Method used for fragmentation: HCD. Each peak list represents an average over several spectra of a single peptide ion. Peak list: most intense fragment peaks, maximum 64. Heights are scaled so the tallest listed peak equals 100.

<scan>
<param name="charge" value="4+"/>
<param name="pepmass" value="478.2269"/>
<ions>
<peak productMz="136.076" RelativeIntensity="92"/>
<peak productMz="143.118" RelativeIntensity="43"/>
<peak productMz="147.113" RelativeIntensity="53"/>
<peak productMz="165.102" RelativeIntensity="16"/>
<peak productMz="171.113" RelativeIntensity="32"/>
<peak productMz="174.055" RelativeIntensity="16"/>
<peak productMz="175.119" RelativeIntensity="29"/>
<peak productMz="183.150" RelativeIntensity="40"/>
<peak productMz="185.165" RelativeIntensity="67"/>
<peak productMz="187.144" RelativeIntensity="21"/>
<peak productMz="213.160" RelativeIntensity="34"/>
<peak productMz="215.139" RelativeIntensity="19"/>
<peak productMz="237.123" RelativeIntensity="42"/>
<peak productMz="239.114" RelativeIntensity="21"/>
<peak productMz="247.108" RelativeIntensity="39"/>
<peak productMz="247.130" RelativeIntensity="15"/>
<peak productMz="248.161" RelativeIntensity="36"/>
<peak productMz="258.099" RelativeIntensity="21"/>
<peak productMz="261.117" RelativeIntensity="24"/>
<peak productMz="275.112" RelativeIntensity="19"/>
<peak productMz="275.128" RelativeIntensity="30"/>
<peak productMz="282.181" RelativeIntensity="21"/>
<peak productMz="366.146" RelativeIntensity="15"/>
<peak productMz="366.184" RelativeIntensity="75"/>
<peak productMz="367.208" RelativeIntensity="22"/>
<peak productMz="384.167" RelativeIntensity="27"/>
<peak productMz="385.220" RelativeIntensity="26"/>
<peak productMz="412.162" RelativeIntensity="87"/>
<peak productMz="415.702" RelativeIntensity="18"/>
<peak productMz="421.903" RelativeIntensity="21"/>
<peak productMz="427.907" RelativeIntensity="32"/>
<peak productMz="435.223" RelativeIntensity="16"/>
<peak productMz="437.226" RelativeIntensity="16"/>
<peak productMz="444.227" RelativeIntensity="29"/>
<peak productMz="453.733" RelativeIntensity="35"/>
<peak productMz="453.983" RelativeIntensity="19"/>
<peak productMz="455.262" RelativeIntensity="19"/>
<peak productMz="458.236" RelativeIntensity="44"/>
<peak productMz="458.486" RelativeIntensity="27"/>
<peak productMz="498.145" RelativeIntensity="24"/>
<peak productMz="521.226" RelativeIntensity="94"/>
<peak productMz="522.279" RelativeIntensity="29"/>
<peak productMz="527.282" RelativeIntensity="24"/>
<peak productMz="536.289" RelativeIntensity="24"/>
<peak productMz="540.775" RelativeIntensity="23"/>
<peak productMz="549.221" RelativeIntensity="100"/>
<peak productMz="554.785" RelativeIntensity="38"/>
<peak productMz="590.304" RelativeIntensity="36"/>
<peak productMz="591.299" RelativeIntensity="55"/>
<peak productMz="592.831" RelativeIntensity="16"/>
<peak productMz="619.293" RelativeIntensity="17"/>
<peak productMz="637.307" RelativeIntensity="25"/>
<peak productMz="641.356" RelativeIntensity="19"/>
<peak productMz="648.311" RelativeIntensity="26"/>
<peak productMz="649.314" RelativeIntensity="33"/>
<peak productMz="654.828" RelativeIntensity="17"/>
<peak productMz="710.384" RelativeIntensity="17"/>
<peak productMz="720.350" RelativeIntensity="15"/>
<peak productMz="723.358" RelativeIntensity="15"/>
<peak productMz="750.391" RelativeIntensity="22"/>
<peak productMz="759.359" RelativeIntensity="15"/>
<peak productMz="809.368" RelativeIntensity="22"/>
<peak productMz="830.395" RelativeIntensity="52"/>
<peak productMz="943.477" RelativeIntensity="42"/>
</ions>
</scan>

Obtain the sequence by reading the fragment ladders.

The uncharged mass of the precursor at m/z 478.2269 (4+) is 1908.878 Da.

y ladder (C-terminus first), start = water + proton (19.018):
y1 147.113: +128.095 = K
y2 248.161: +101.048 = T
y3 385.220: +137.059 = H
y4 522.279: +137.059 = H
y5 637.307: +115.028 = D
y6 750.391: +113.084 = L/I
Mass difference, last y ion to MH+: 1159.49 = a gap, left open

b series, N-terminal residue first, counted from a proton (1.007):
b? 412.162: +411.155 = a gap, left open
b? 549.221: +137.059 = H
b? 759.359: +210.138 = possibly L/I + P
b? 830.395: +71.036 = A
b? 943.477: +113.082 = L/I

The complement of y 750.391 lies 217.03 from b 943.477: H(+79.97)

Putting the steps together: [411.155 Da]H[210.138 Da]ALH(+79.97)LDHHTK. This is not a full sequence. Any L could be I.

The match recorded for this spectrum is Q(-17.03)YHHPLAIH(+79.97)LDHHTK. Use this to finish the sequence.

411.155: Q(-17.03)YH, 411.154 by calculation
210.138: PL, 210.137 by calculation
The whole peptide comes to 1908.878 Da, against 1908.878 measured.

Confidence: 0.99
Fragment ions: 136.076 imm Y; 147.113 y1; 247.108 a2; 248.161 y2; 282.181 int. PLA; 367.208 y3-18; 384.167 a3; 385.220 y3; 412.162 b3; 415.702 b7^2; 453.733 precursor-98^4; 453.983 precursor-98^4 13C; 521.226 a4; 522.279 y4; 549.221 b4; 619.293 y5-18; 637.307 y5; 750.391 y6; 759.359 b6; 830.395 b7; 943.477 b8